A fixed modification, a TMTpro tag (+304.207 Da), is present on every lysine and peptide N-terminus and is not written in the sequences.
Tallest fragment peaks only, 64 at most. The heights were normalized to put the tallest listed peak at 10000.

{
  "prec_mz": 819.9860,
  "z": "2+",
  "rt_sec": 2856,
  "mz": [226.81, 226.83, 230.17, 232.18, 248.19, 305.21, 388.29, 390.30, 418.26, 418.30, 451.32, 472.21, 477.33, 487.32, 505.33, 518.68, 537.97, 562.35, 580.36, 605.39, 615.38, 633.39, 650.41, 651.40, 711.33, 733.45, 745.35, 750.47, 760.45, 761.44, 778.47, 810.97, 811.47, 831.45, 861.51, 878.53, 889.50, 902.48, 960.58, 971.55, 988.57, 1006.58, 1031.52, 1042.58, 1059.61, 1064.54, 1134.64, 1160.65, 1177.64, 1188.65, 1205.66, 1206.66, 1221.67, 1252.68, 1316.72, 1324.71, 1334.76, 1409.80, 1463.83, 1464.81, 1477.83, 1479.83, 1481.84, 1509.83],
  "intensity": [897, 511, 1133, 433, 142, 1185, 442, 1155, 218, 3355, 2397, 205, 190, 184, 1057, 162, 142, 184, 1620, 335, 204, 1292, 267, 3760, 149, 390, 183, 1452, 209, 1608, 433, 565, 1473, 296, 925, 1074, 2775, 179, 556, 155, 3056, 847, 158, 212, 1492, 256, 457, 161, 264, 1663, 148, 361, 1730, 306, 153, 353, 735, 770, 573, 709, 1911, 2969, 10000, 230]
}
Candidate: LSQQQVAEK - confident
Mods: only the fixed ones; Monoisotopic mass: 1637.9598 Da; Mass error: -1.4 ppm; Share of listed intensity explained: 59%; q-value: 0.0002; From protein: Chromosome partitioning protein (parB, Q6MGM0); Protein positions: 188-196; Protein's organism: Bdellovibrio bacteriovorus; Neutral mass: 1637.957 Da; Order not shown by the fragments: none
Peak identities: {"651.40": "y3", "418.30": "b1", "988.57": "b6", "889.50": "b5", "451.32": "y1", "1221.67": "y8", "1188.65": "b8", "580.36": "y2", "761.44": "b4", "1059.61": "b7", "811.47": "p-NH3^2", "750.47": "y4", "633.39": "b3", "305.21": "cleaved tag", "390.30": "a1", "878.53": "y5", "505.33": "b2", "861.51": "y5-NH3", "1006.58": "y6", "810.97": "p-H2O^2", "960.58": "a6", "1134.64": "y7", "733.45": "a4", "605.39": "a3", "1042.58": "b7-NH3", "472.21": "internal-SQQQ", "615.38": "b3-H2O", "477.33": "a2", "562.35": "y2-H2O", "487.32": "b2-H2O", "1160.65": "a8", "971.55": "b6-NH3"}

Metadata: This one is from Bdellovibrio bacteriovorus HD100. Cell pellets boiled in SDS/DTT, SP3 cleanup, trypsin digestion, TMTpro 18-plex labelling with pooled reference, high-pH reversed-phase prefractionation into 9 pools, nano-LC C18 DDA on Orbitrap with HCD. Enzyme: trypsin. Instrument = Orbitrap Fusion Lumos.